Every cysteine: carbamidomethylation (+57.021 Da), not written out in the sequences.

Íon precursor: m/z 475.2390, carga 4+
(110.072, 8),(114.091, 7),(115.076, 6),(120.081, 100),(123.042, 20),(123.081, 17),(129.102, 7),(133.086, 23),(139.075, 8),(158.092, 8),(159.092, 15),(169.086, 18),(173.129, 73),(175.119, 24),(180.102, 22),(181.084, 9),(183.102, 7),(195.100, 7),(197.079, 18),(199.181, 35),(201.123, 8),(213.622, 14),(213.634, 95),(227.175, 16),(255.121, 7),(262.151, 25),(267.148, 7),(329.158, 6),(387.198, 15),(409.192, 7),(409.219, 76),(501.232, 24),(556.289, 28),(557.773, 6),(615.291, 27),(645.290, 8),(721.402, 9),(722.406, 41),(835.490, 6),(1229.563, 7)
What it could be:
* SPWHHIENLDLFFSR - near certain
Modified residues: none
Precursor error: -0.1 ppm
Cleavages seen: 8 of 14
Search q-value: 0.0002
Order not shown by the fragments: S1-H5, I6-N8
Interpreted peaks: 110.072 (imm(H)) | 120.081 (imm(F)) | 158.092 (y1-NH3) | 159.092 (imm(W)) | 175.119 (y1) | 262.151 (y2) | 409.219 (y3) | 501.232 (b8²⁺) | 556.289 (y4) | 557.773 (b9²⁺) | 615.291 (b10²⁺) | 645.290 (b5) | 1229.563 (b10)

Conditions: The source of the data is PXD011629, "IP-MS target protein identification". Conditions of this sample: material: SDS-PAGE gel band of immunoprecipitate; treatment: immunoprecipitation with monoclonal antibody; extract: antibody pull-down, in-gel digest. The sample was digested using trypsin. The experiment used HCD for fragmentation.